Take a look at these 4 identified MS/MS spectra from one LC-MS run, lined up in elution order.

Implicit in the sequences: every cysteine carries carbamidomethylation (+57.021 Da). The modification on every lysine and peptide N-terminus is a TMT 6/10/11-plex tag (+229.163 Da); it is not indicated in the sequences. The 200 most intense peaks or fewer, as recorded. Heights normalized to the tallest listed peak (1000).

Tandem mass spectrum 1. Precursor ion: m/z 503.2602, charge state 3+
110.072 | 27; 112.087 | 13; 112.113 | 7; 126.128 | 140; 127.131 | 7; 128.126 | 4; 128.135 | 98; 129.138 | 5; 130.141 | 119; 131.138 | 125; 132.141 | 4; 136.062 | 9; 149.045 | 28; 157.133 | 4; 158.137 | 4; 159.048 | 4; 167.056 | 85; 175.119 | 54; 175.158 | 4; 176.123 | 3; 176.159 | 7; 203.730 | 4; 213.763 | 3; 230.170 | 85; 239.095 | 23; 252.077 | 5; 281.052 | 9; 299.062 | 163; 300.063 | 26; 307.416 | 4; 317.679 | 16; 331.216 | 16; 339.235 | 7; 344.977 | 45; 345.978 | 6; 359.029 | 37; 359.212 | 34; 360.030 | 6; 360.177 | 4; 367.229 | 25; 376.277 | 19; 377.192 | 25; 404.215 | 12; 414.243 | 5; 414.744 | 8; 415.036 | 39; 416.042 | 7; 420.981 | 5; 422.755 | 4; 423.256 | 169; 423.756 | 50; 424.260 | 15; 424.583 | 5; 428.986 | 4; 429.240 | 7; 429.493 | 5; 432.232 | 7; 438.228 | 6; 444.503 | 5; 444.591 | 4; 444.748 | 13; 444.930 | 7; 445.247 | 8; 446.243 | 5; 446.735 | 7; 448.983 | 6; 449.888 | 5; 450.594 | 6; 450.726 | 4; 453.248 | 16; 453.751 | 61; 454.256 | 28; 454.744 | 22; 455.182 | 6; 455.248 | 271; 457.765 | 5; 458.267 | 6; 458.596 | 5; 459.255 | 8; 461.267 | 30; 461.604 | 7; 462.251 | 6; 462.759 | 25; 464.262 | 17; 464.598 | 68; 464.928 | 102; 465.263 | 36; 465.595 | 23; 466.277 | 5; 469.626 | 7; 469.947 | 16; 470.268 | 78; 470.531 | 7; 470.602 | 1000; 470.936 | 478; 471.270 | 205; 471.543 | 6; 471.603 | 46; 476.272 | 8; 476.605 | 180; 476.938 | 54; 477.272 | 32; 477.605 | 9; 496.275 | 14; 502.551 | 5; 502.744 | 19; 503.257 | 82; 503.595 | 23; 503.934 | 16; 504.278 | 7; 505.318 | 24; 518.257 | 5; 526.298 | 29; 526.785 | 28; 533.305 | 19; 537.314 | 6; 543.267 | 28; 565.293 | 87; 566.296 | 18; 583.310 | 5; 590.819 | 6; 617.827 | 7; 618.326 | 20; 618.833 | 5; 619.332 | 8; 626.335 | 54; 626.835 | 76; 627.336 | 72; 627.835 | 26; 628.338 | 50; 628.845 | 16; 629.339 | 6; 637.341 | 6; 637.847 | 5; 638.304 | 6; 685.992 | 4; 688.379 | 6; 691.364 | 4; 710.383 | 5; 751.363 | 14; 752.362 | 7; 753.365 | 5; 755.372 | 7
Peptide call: EHS[Phospho]PSREK
Probability correct: 99%
Formula: C55[13C]8H105N16[15N]2O22P
Precursor neutral mass: 1506.759 Da
Peaks accounted for: 376.277 = y1; 505.318 = y2; 331.216 = y3(2+); 423.256 = y5(2+); 359.212 = b1; 496.275 = b2; 414.243 = y5-18(2+); 414.744 = y5-17(2+); 457.765 = y6-98(2+); 526.298 = y7-98(2+); 565.293 = b3-98; 453.248 = b6-98(2+); 470.602 = precursor-98(3+); 110.072 = imm H; 112.087 = imm R-17; 230.170 = cleaved tag; 126.128 = reporter ion; 127.131 = reporter ion; 128.126 = reporter ion; 128.135 = reporter ion; 129.138 = reporter ion; 130.141 = reporter ion; 131.138 = reporter ion; 132.141 = reporter ion 13C; 423.756 = y5(2+) 13C; 424.260 = y5(2+) 13C2; 470.936 = precursor-98(3+) 13C; 471.270 = precursor-98(3+) 13C2; 471.603 = precursor-98(3+) 13C3; 566.296 = b3-98 13C

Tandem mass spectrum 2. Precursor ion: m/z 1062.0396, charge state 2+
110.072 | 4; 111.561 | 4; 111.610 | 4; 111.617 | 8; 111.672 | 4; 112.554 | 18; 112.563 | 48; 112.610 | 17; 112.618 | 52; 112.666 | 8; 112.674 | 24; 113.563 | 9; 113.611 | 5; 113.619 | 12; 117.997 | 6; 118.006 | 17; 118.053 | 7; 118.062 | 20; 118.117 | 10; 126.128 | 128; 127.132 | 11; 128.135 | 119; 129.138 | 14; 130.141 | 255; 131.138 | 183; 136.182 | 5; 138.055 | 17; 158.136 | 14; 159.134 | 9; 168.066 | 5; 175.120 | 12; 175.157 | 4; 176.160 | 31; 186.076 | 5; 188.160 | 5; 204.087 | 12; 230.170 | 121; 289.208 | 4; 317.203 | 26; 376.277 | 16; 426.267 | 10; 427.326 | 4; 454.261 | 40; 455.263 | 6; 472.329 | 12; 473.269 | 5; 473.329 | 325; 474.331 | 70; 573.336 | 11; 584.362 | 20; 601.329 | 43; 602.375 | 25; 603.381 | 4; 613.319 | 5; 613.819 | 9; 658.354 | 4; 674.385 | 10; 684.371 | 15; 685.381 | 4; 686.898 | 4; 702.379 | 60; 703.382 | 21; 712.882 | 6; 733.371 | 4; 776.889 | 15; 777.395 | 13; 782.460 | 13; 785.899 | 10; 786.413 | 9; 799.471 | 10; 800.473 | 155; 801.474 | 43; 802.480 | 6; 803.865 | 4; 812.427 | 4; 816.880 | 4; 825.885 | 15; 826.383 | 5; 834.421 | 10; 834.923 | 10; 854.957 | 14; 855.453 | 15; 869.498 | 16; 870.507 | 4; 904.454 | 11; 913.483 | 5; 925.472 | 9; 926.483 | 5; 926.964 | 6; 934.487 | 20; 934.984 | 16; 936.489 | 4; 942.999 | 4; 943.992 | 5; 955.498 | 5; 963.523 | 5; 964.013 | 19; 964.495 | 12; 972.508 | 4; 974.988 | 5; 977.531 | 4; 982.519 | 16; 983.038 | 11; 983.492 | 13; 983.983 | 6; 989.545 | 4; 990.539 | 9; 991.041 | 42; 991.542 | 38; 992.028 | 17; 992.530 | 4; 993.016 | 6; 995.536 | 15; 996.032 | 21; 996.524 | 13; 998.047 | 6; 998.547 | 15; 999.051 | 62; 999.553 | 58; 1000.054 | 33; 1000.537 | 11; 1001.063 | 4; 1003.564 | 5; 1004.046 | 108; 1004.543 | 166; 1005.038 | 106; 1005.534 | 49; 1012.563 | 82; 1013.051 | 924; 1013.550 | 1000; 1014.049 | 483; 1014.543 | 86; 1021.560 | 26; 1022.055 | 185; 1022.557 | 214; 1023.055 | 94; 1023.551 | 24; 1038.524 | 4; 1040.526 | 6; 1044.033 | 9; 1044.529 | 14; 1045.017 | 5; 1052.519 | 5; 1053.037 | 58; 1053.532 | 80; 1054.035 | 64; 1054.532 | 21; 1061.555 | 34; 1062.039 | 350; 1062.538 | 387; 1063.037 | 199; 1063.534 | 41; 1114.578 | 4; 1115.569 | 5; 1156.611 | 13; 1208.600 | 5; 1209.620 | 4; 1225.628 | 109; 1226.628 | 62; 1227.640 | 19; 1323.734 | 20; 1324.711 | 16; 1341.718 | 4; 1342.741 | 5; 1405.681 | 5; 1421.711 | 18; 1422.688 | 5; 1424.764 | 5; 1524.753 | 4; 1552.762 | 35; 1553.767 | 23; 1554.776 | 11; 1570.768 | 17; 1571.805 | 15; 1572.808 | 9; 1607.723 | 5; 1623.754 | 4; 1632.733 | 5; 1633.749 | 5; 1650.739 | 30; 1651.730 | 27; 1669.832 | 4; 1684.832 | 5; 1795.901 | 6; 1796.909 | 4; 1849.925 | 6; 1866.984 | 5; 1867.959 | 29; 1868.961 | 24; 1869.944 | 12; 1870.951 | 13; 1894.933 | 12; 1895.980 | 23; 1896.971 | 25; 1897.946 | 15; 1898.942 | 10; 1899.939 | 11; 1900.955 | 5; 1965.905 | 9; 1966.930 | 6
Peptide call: SHFTPNSRS[Phospho]PTEPK
Probability correct: 99%
Formula: C84[13C]8H146N23[15N]2O30P
Precursor neutral mass: 2122.065 Da
Peaks accounted for: 376.277 = y1; 473.329 = y2; 602.375 = y3; 800.473 = y5; 1421.711 = y10; 1669.832 = y12; 317.203 = b1; 454.261 = b2; 601.329 = b3; 702.379 = b4; 913.483 = b6; 1156.611 = b8; 1650.739 = b12; 825.885 = b12(2+); 584.362 = y3-18; 782.460 = y5-18; 869.498 = y6-98; 1323.734 = y10-98; 1424.764 = y11-98; 712.882 = y11-98(2+); 786.413 = y12-98(2+); 854.957 = y13-98(2+); 684.371 = b4-18; 983.492 = b7-17; 1225.628 = b9-98; 613.319 = b9-98(2+); 1552.762 = b12-98; 1632.733 = b12-18; 776.889 = b12-98(2+); 816.880 = b12-18(2+); 289.208 = a1; 426.267 = a2; 573.336 = a3; 674.385 = a4; 1013.051 = precursor-98(2+); 1053.037 = precursor-18(2+); 1062.039 = precursor(2+); 110.072 = imm H; 230.170 = cleaved tag; 126.128 = reporter ion; 127.132 = reporter ion; 128.135 = reporter ion; 129.138 = reporter ion; 130.141 = reporter ion; 131.138 = reporter ion; 455.263 = b2 13C; 474.331 = y2 13C; 603.381 = y3 13C; 703.382 = b4 13C; 777.395 = b12-98(2+) 13C; 801.474 = y5 13C; 802.480 = y5 13C2; 826.383 = b12(2+) 13C; 855.453 = y13-98(2+) 13C; 870.507 = y6-98 13C; 1013.550 = precursor-98(2+) 13C; 1014.049 = precursor-98(2+) 13C2; 1014.543 = precursor-98(2+) 13C3; 1053.532 = precursor-18(2+) 13C; 1054.035 = precursor-18(2+) 13C2; 1054.532 = precursor-18(2+) 13C3; 1062.538 = precursor(2+) 13C; 1063.037 = precursor(2+) 13C2; 1063.534 = precursor(2+) 13C3; 1226.628 = b9-98 13C; 1227.640 = b9-98 13C2; 1553.767 = b12-98 13C; 1554.776 = b12-98 13C2; 1633.749 = b12-18 13C; 1651.730 = b12 13C

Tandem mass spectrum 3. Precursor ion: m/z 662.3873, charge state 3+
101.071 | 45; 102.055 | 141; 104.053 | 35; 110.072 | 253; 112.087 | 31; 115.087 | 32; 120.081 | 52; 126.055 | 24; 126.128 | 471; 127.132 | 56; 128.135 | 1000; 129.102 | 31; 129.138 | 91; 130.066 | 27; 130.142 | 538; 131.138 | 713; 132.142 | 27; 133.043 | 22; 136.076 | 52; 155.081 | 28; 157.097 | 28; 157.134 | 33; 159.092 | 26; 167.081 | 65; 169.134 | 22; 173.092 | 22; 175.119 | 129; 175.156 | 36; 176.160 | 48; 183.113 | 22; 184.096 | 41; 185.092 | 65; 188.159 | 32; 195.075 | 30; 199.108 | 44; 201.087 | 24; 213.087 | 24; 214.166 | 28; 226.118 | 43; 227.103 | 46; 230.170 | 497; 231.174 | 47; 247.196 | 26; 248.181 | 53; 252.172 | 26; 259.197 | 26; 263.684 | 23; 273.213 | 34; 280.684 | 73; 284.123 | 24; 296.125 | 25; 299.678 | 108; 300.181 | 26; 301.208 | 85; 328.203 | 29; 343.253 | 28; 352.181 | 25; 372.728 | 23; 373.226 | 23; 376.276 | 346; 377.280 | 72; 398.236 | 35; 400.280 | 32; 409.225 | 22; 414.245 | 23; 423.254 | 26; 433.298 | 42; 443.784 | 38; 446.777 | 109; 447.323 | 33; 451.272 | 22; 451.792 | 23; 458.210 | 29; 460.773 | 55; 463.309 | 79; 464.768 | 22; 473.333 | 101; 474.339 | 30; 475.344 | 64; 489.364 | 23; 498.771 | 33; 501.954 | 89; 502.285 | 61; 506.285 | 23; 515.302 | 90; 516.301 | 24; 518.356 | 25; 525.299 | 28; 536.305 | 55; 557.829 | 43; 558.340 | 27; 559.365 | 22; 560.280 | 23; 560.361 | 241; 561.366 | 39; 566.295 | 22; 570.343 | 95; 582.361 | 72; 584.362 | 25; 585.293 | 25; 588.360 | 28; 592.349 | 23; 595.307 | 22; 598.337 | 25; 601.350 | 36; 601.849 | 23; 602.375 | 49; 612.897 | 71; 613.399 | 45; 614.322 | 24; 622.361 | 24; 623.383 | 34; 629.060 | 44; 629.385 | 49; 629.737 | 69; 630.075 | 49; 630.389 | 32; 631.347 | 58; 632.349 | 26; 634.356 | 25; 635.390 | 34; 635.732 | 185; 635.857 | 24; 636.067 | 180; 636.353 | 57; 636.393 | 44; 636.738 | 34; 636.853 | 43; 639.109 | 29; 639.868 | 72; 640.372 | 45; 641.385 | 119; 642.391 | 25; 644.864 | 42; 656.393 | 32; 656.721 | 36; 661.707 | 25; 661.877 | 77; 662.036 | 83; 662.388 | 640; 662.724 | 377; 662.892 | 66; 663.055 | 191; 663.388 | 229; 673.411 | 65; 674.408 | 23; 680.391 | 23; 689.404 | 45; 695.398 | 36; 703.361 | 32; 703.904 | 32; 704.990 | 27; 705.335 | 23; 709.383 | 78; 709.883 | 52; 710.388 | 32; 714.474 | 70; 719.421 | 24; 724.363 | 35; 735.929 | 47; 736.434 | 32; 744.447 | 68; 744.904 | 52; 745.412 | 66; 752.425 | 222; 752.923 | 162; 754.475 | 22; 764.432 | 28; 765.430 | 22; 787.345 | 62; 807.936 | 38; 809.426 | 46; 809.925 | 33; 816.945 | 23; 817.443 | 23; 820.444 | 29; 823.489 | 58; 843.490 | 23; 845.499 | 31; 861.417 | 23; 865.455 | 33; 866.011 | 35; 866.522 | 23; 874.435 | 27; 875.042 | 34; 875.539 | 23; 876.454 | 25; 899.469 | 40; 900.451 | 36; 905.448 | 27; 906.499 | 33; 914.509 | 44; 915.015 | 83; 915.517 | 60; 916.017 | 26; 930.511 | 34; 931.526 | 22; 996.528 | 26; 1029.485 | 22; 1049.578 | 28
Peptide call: AVDGY[Phospho]VKPQIK
Probability correct: 90%
Formula: C80[13C]12H153N17[15N]3O25P
Precursor neutral mass: 1984.140 Da
Peaks accounted for: 376.276 = y1; 489.364 = y2; 714.474 = y4; 735.929 = y8(2+); 301.208 = b1; 400.280 = b2; 515.302 = b3; 273.213 = a1; 662.388 = precursor(3+); 101.071 = imm Q; 136.076 = imm Y; 230.170 = cleaved tag; 126.128 = reporter ion; 127.132 = reporter ion; 128.135 = reporter ion; 129.138 = reporter ion; 130.142 = reporter ion; 131.138 = reporter ion; 132.142 = reporter ion 13C; 231.174 = cleaved tag 13C; 377.280 = y1 13C; 516.301 = b3 13C; 662.724 = precursor(3+) 13C; 663.055 = precursor(3+) 13C2; 663.388 = precursor(3+) 13C3; 736.434 = y8(2+) 13C

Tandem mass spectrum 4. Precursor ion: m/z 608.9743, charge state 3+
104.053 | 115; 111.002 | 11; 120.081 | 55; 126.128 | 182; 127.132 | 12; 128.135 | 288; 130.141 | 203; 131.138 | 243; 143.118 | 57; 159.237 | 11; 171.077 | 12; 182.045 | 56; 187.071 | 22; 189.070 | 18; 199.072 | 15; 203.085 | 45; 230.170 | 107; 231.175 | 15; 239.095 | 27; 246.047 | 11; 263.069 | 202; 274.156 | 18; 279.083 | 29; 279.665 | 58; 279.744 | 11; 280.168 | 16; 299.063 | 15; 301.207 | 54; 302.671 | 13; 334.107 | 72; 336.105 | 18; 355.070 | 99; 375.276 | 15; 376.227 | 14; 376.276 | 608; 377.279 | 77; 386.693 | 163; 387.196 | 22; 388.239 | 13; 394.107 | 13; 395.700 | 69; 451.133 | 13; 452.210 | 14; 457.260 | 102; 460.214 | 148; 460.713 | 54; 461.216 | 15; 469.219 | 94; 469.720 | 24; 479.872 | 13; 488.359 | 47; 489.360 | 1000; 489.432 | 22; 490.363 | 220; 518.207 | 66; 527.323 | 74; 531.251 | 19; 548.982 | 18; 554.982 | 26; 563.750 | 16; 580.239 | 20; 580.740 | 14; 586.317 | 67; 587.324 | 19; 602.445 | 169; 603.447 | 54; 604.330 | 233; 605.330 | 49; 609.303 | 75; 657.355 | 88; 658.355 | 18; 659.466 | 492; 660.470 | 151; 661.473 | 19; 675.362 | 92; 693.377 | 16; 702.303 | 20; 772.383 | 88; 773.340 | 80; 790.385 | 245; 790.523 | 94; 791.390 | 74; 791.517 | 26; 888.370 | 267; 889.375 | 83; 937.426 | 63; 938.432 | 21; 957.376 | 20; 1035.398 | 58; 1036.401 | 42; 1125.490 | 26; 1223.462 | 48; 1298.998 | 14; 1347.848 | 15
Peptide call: ASS[Phospho]FADM[Oxidation]MGILK
Probability correct: 95%
Formula: C71[13C]8H132N15[15N]2O25PS2
Precursor neutral mass: 1823.901 Da
Peaks accounted for: 376.276 = y1; 489.360 = y2; 602.445 = y3; 659.466 = y4; 301.207 = b1; 388.239 = b2; 702.303 = b4; 773.340 = b5; 888.370 = b6; 1035.398 = b7; 1223.462 = b9; 457.260 = b3-98; 604.330 = b4-98; 675.362 = b5-98; 937.426 = b7-98; 1125.490 = b9-98; 187.071 = int(AD); 189.070 = int(MG); 263.069 = int(DM[Oxidation]); 279.083 = int(M[Oxidation]M); 334.107 = int(ADM[Oxidation]); 336.105 = int(M[Oxidation]MG); 451.133 = int(DM[Oxidation]MG); 104.053 = imm M; 120.081 = imm F; 230.170 = cleaved tag; 126.128 = reporter ion; 127.132 = reporter ion; 128.135 = reporter ion; 130.141 = reporter ion; 131.138 = reporter ion; 231.175 = cleaved tag 13C; 377.279 = y1 13C; 490.363 = y2 13C; 603.447 = y3 13C; 605.330 = b4-98 13C; 660.470 = y4 13C; 661.473 = y4 13C2; 889.375 = b6 13C; 938.432 = b7-98 13C; 1036.401 = b7 13C

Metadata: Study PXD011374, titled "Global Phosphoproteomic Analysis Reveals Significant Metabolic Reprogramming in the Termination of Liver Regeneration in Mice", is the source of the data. Origin (species): Mus musculus. Recorded for this sample: material: liver; extract: phosphopeptides (IMAC enrichment). The protease used was trypsin. Mass spectrometer Q Exactive Plus, fragmentation HCD.